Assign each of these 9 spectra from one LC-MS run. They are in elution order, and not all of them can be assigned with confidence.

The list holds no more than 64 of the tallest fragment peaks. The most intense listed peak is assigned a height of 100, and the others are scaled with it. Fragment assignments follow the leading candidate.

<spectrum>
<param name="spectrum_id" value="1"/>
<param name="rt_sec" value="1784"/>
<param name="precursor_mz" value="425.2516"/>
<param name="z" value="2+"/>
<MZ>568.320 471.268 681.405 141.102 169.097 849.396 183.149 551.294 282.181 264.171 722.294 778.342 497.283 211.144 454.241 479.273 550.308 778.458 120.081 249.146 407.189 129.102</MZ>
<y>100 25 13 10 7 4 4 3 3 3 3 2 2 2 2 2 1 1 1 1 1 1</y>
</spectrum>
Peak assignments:
| m/z | ion |
|---|---|
| 471.27 | y5 |
| 568.32 | y6 +P |
| 681.41 | y7 +L |
| 778.46 | y8 +P |
| 169.10 | b2 +AP |
| 282.18 | b3 +L |
| 454.24 | y5-NH3 |
| 551.29 | y6-NH3 |
| 264.17 | b3-H2O |
| 141.10 | a2 |
| 183.15 | int. PL-CO |
| 211.14 | int. PL |
| 479.27 | int. PPGAR |
Putative peptide: APLPPGARA (prob. 0.75) or APLAPGPRA (prob. 0.25)
Another sequence also explains some of the peaks.

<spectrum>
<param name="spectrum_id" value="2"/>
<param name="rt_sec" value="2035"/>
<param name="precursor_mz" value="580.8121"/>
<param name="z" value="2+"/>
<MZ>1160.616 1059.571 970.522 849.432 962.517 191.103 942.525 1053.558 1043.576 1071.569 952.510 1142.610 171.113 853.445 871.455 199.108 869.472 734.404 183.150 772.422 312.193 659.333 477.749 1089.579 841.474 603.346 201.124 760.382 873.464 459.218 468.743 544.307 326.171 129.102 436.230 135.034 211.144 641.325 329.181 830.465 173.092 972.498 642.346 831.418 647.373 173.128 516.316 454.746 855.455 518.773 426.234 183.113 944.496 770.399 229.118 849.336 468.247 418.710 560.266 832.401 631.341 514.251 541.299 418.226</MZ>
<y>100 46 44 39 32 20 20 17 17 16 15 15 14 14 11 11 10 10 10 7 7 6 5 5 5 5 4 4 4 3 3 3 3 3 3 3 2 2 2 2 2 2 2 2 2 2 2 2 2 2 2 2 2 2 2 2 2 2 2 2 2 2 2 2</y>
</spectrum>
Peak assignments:
| m/z | ion |
|---|---|
| 191.10 | y2 +TA |
| 418.23 | y4 +QV |
| 647.37 | y6 +KT |
| 734.40 | y7 +S |
| 849.43 | y8 +D |
| 962.52 | y9 +I |
| 1059.57 | y10 +P |
| 199.11 | b2 +TP |
| 312.19 | b3 +I |
| 514.25 | b5 +DS |
| 642.35 | b6 +K |
| 871.46 | b8 +TQ |
| 436.23 | b8^2 |
| 970.52 | b9 +V |
| 1071.57 | b10 +T |
| 173.09 | y2-H2O |
| 831.42 | y8-H2O |
| 832.40 | y8-NH3 |
| 853.45 | b8-H2O |
| 952.51 | b9-H2O |
| 1053.56 | b10-H2O |
| 171.11 | a2 |
| 942.53 | a9 |
| 1043.58 | a10 |
| 1160.62 | parent |
| 173.13 | int. VT-CO |
| 183.11 | int. VT-H2O |
| 183.15 | int. PI-CO |
| 201.12 | int. VT |
| 211.14 | int. PI |
| 229.12 | int. ID |
| 326.17 | int. PID |
| 329.18 | int. TQV |
| 541.30 | int. PIDSK |
Putative peptide: TPIDSKTQVTA (prob. 0.99)

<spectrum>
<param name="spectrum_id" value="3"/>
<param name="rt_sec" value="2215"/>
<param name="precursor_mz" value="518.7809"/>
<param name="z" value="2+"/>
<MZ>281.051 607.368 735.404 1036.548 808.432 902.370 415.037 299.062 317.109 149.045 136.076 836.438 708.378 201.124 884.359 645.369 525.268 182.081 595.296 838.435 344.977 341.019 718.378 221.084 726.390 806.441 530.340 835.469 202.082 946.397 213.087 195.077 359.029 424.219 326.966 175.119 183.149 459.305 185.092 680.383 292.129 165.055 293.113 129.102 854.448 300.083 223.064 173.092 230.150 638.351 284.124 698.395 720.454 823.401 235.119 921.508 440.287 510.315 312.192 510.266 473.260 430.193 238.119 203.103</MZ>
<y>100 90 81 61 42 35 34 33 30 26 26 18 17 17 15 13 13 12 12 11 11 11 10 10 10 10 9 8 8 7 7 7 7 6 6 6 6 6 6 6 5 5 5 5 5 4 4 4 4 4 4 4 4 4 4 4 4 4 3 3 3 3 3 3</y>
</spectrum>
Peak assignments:
| m/z | ion |
|---|---|
| 175.12 | y1 +R |
| 510.32 | y4 +HVV |
| 607.37 | y5 +P |
| 720.45 | y6 +I |
| 202.08 | b2 +SN |
| 317.11 | b3 +D |
| 430.19 | b4 +I |
| 300.08 | b3-NH3 |
| 510.27 | parent-NH3^2 |
| 1036.55 | parent |
Putative peptide: SNDIPHVVR (prob. 0.99)
Probably mixed in: ETAPLTKNY (2+, m/z 518.77): y1 182.08, y3 424.22, y4 525.27, y5 638.35, y6 735.40, y7 806.44

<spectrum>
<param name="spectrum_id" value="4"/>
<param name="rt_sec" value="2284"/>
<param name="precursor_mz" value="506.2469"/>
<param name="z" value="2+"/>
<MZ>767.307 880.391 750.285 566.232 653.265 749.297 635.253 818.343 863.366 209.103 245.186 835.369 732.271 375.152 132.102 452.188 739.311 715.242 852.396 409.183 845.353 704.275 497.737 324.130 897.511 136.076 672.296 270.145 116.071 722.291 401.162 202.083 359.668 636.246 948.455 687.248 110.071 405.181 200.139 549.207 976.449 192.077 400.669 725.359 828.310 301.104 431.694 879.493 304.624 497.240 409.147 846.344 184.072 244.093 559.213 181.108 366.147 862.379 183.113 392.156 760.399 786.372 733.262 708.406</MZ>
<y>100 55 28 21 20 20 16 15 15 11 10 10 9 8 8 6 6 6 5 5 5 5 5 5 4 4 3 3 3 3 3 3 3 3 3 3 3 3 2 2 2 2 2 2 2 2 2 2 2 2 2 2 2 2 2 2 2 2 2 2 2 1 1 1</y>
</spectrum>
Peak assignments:
| m/z | ion |
|---|---|
| 132.10 | y1 +L |
| 245.19 | y2 +L |
| 209.10 | b2 +AH |
| 324.13 | b3 +D |
| 452.19 | b4 +Q |
| 566.23 | b5 +N |
| 653.27 | b6 +S |
| 767.31 | b7 +N |
| 880.39 | b8 +L |
| 549.21 | b5-NH3 |
| 635.25 | b6-H2O |
| 749.30 | b7-H2O |
| 750.29 | b7-NH3 |
| 375.15 | b7-H2O^2 |
| 862.38 | b8-H2O |
| 863.37 | b8-NH3 |
| 431.69 | b8-H2O^2 |
| 181.11 | a2 |
| 739.31 | a7 |
| 852.40 | a8 |
| 497.24 | parent-H2O^2 |
| 497.74 | parent-NH3^2 |
| 184.07 | int. NS-H2O |
| 202.08 | int. NS |
| 244.09 | int. DQ |
| 110.07 | H immonium |
Putative peptide: AHDQNSNLL (prob. 0.99)

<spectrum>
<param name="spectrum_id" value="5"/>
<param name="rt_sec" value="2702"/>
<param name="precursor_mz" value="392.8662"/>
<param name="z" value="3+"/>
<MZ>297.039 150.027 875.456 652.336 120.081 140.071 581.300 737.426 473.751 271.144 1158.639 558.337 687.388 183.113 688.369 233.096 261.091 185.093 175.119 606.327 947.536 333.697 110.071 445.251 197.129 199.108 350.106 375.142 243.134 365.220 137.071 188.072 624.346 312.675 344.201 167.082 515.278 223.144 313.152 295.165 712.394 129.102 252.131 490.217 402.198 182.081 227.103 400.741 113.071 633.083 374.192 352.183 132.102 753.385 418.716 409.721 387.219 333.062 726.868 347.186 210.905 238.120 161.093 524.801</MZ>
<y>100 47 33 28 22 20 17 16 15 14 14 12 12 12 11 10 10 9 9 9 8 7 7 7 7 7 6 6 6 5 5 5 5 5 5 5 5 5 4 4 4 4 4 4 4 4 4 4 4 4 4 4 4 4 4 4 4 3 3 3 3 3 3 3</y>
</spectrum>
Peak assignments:
| m/z | ion |
|---|---|
| 182.08 | y1 +Y |
| 295.17 | y2 +I |
| 687.39 | y5 +VRH |
| 344.20 | y5^2 |
| 409.72 | y6^2 +M |
| 875.46 | y7 +G |
| 473.75 | y8^2 +A |
| 110.07 | H immonium |
Putative peptide: ETAGMVRHIY (prob. 0.90)

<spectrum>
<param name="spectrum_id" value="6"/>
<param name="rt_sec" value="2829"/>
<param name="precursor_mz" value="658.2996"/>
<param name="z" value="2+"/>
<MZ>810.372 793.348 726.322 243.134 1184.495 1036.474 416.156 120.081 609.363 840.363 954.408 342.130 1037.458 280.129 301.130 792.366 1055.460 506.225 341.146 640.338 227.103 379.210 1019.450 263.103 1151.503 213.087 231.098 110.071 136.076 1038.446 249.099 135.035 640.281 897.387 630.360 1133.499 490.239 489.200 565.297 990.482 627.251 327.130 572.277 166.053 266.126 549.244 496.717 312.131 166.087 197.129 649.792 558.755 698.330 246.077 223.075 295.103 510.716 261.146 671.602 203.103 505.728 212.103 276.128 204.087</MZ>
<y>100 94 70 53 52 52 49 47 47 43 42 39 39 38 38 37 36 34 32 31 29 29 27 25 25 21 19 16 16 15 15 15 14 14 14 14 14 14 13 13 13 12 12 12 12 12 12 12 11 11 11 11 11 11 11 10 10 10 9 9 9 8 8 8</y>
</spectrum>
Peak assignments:
| m/z | ion |
|---|---|
| 261.15 | y2 +EL |
| 301.13 | b2 +YH |
| 416.16 | b3 +D |
| 627.25 | b5 +PN |
| 726.32 | b6 +V |
| 840.36 | b7 +N |
| 897.39 | b8 +G |
| 954.41 | b9 +G |
| 1055.46 | b10 +T |
| 1184.50 | b11 +E |
| 243.13 | y2-H2O |
| 572.28 | y6-H2O |
| 1037.46 | b10-H2O |
| 1038.45 | b10-NH3 |
| 698.33 | a6 |
| 649.79 | parent-NH3^2 |
| 327.13 | int. DPN |
| 110.07 | H immonium |
| 136.08 | Y immonium |
Putative peptide: YHDPNVNGGTEL (prob. 0.99)
Probably mixed in: QHIQTSDPENF (2+, m/z 658.30): y1 166.09, b2 266.13, y2 280.13, b3 379.21, y4 506.23, b7 810.37, b9 1036.47

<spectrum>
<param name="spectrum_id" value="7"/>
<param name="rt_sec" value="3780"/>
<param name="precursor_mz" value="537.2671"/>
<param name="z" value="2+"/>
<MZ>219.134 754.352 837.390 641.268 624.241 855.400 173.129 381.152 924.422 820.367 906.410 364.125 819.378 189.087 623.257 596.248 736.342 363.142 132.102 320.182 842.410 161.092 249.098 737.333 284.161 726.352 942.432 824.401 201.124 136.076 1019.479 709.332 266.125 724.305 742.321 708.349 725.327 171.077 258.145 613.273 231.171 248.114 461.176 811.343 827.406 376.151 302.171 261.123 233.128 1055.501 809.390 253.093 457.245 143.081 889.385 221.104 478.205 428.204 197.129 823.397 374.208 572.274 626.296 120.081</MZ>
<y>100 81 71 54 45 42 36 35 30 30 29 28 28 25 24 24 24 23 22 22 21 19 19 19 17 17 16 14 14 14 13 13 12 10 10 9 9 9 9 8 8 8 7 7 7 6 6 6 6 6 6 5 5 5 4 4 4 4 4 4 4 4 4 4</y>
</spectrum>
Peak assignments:
| m/z | ion |
|---|---|
| 132.10 | y1 +I |
| 219.13 | y2 +S |
| 320.18 | y3 +T |
| 266.13 | b2 +QH |
| 381.15 | b3 +D |
| 478.21 | b4 +P |
| 641.27 | b5 +Y |
| 754.35 | b6 +I |
| 855.40 | b7 +T |
| 428.20 | b7^2 |
| 942.43 | b8 +S |
| 201.12 | y2-H2O |
| 302.17 | y3-H2O |
| 248.11 | b2-H2O |
| 249.10 | b2-NH3 |
| 363.14 | b3-H2O |
| 364.13 | b3-NH3 |
| 461.18 | b4-NH3 |
| 623.26 | b5-H2O |
| 624.24 | b5-NH3 |
| 736.34 | b6-H2O |
| 737.33 | b6-NH3 |
| 837.39 | b7-H2O |
| 924.42 | b8-H2O |
| 613.27 | a5 |
| 726.35 | a6 |
| 827.41 | a7 |
| 161.09 | int. TS-CO |
| 171.08 | int. TS-H2O |
| 189.09 | int. TS |
| 233.13 | int. PY-CO |
| 253.09 | int. HD |
| 261.12 | int. PY |
| 374.21 | int. PYI |
| 376.15 | int. DPY |
| 136.08 | Y immonium |
Putative peptide: QHDPYITSI (prob. 0.99)

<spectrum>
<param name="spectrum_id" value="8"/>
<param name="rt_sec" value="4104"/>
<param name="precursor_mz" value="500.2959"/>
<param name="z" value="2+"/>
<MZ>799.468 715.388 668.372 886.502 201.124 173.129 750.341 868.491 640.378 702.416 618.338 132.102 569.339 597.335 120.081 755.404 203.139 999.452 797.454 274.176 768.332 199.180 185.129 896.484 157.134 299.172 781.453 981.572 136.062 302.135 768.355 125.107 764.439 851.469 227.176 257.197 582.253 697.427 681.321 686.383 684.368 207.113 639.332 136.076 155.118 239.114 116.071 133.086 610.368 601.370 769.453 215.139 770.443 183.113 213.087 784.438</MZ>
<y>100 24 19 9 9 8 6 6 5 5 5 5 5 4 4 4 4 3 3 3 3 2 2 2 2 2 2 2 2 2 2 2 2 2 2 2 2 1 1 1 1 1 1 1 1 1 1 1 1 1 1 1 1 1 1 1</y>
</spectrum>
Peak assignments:
| m/z | ion |
|---|---|
| 132.10 | y1 +L |
| 203.14 | y2 +A |
| 601.37 | y5 +REL |
| 702.42 | y6 +T |
| 799.47 | y7 +P |
| 886.50 | y8 +S |
| 201.12 | b2 +LS |
| 684.37 | b6 |
| 797.45 | b7 +L |
| 868.49 | b8 +A |
| 185.13 | y2-H2O |
| 781.45 | y7-H2O |
| 183.11 | b2-H2O |
| 851.47 | b8-NH3 |
| 173.13 | a2 |
| 769.45 | a7 |
| 597.34 | int. PTREL |
| 668.37 | int. PTRELA |
Putative peptide: LSPTRELAL (prob. 0.99)

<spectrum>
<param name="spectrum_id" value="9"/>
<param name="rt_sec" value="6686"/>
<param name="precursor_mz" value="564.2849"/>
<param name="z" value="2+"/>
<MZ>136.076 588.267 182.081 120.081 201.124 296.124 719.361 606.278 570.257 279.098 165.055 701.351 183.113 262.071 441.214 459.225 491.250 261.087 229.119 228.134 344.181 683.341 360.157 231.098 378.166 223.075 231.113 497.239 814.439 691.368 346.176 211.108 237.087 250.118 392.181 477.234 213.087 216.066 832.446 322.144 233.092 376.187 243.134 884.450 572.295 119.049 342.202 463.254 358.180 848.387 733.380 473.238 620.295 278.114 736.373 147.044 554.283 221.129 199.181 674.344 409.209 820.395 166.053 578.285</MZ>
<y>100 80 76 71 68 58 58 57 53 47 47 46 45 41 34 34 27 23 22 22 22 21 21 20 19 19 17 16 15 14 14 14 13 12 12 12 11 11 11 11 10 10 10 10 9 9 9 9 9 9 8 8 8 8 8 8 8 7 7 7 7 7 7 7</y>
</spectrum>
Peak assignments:
| m/z | ion |
|---|---|
| 182.08 | y1 +Y |
| 296.12 | y2 +N |
| 409.21 | y3 +L |
| 229.12 | b2 +EV |
| 376.19 | b3 +F |
| 477.23 | b4 +T |
| 606.28 | b5 +E |
| 719.36 | b6 +I |
| 832.45 | b7 +L |
| 278.11 | y2-H2O |
| 279.10 | y2-NH3 |
| 392.18 | y3-NH3 |
| 211.11 | b2-H2O |
| 358.18 | b3-H2O |
| 459.23 | b4-H2O |
| 588.27 | b5-H2O |
| 701.35 | b6-H2O |
| 814.44 | b7-H2O |
| 201.12 | a2 |
| 578.29 | a5 |
| 691.37 | a6 |
| 213.09 | int. TE-H2O |
| 228.13 | int. LN |
| 231.10 | int. TE |
| 243.13 | int. EI |
| 344.18 | int. TEI |
| 360.16 | int. FTE-H2O |
| 378.17 | int. FTE |
| 491.25 | int. FTEI |
| 120.08 | F immonium |
| 136.08 | Y immonium |
Putative peptide: EVFTEILNY (prob. 0.99)

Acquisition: Material from Homo sapiens was analysed. Recorded for this sample: material: primary tumor tissue (colon); clinical group: colorectal adenocarcinoma; extract: HLA class I peptides (W6/32 immunoprecipitation). These are peptides measured without any protease digest. Mass spectrometer used: Orbitrap Ascend.